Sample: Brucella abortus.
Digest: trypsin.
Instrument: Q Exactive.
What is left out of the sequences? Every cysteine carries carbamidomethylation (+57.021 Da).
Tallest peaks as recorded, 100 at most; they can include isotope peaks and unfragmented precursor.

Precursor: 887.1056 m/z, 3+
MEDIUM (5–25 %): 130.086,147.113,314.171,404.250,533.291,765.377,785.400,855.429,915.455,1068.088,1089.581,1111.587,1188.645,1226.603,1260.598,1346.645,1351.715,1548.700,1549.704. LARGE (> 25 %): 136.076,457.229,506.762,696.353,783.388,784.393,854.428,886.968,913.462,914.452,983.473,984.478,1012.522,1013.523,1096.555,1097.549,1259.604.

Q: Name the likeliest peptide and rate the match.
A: TFHLGGTAQVVDSSYLEASYEGTVK
Assignment confidence: confident, 99%

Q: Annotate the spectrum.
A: 130.086 y1-NH3 | 136.076 Imm-Y | 147.113 y1 | 314.171 VVD internal | 404.250 y4 | 457.229 b9^2 | 506.762 b10^2 | 533.291 y5 | 696.353 y6 | 765.377 y7-H2O | 783.388 y7 | 784.393 y7 13C | 785.400 y7 13C2 | 854.428 y8 | 855.429 y8 13C | 913.462 b9 | 983.473 y9 | 984.478 y9 13C | 1012.522 b10 | 1013.523 b10 13C | 1096.555 y10 | 1097.549 y10 13C | 1111.587 b11 | 1226.603 b12 | 1259.604 y11 | 1260.598 y11 13C | 1346.645 y12 | 1548.700 y14 | 1549.704 y14 13C